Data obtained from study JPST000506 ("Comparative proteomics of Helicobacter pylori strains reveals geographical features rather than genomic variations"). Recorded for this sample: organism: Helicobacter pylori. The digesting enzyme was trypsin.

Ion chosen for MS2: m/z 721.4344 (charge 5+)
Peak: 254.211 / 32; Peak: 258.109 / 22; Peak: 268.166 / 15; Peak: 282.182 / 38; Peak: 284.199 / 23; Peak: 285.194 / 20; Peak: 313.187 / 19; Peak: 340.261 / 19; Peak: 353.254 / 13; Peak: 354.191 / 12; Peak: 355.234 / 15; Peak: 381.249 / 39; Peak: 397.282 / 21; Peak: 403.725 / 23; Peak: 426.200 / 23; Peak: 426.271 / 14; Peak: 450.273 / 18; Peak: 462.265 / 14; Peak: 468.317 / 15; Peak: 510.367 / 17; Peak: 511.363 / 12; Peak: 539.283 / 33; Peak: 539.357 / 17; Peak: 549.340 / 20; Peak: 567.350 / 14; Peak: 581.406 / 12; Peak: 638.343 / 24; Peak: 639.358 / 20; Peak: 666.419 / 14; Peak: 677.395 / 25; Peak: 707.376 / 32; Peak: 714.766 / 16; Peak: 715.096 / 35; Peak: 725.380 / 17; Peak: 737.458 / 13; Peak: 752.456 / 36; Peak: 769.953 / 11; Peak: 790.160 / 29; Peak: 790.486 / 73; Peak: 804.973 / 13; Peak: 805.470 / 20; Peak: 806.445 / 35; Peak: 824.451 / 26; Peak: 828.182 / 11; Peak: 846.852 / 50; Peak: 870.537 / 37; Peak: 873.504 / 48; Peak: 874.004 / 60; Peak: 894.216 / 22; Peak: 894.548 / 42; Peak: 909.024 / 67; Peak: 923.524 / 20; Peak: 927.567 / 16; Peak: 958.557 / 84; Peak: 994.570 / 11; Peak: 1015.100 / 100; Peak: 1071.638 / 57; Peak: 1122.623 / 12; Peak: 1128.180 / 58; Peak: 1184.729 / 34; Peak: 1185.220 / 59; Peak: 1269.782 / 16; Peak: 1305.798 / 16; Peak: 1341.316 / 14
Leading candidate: AGEPAIVSVVAAGIILILVAHAFLALRKFPINYR
Reliability: near certain
Formula: C172H280N44O40
Monoisotopic mass: 3602.1228 Da
Precursor mass error: +3.5 ppm
Explained intensity: 74%
Source protein: Fumarate reductase cytochrome b subunit (frdC, O06912)
Position in protein: 73-106
Order not shown by the fragments: A1-E3, P4-A5, A22-R34
Peaks accounted for: {"b3": 258.109, "internal PAI": 282.182, "internal AIV": 284.199, "internal AAGI": 313.187, "internal IIL": 340.261, "internal AGII": 355.234, "internal PAIV": 381.249, "internal GIIL": 397.282, "b5": 426.200, "b6": 539.283, "internal PAIVSV": 567.350, "b7": 638.343, "b8-H2O": 707.376, "y18+++": 714.766, "y18+++ iso1": 715.096, "b8": 725.380, "y19+++": 752.456, "y20+++": 790.160, "y13++": 804.973, "y13++ iso1": 805.470, "b9-H2O": 806.445, "b9": 824.451, "y22+++": 846.852, "y23+++": 870.537, "y14++": 873.504, "y14++ iso1": 874.004, "y24+++": 894.216, "y24+++ iso1": 894.548, "y15++": 909.024, "b10": 923.524, "y16++": 958.557, "b11": 994.570, "y17++": 1015.100, "y18++": 1071.638, "b13": 1122.623, "y19++": 1128.180, "y20++": 1184.729, "y20++ iso1": 1185.220, "y22++": 1269.782}